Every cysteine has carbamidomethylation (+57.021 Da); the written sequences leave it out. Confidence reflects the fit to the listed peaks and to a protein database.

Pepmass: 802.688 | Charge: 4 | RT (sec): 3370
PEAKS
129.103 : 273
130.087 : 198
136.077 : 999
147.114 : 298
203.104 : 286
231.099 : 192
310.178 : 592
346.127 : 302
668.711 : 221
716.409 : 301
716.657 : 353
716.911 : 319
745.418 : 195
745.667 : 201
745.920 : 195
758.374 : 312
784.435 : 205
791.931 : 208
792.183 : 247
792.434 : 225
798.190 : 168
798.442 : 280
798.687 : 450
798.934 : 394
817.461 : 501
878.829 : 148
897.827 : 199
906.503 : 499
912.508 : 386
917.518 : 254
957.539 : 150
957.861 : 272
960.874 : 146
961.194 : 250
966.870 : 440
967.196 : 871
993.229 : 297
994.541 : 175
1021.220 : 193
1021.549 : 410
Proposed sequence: TEDIITAIRHLRERGLEFLSVPSTYYK
P(correct): 90%
Chemical formula: C145H231N39O43; Share of listed intensity explained: 74%; Bonds covered: 9 of 26; Neutral mass: 3206.723 Da
Peaks accounted for: {"129.103": "y1-H2O", "130.087": "y1-NH3", "136.077": "imm Y", "147.114": "y1", "203.104": "a2", "231.099": "b2", "310.178": "y2", "346.127": "b3", "668.711": "b17+++", "716.409": "y24++++", "716.657": "y24++++ isotope", "716.911": "y24++++ 2nd isotope", "758.374": "y6", "784.435": "b20+++", "798.190": "precursor-H2O++++", "798.442": "precursor-NH3++++", "798.687": "precursor-NH3++++ isotope", "798.934": "precursor-NH3++++ 2nd isotope", "817.461": "b21+++", "878.829": "b23+++", "912.508": "b24+++", "966.870": "b25+++", "967.196": "b25+++ isotope", "993.229": "y25+++", "1021.220": "b26+++", "1021.549": "b26+++ isotope"}

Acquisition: The sample originates from Homo sapiens. Cleaved with trypsin. Fragmentation: HCD.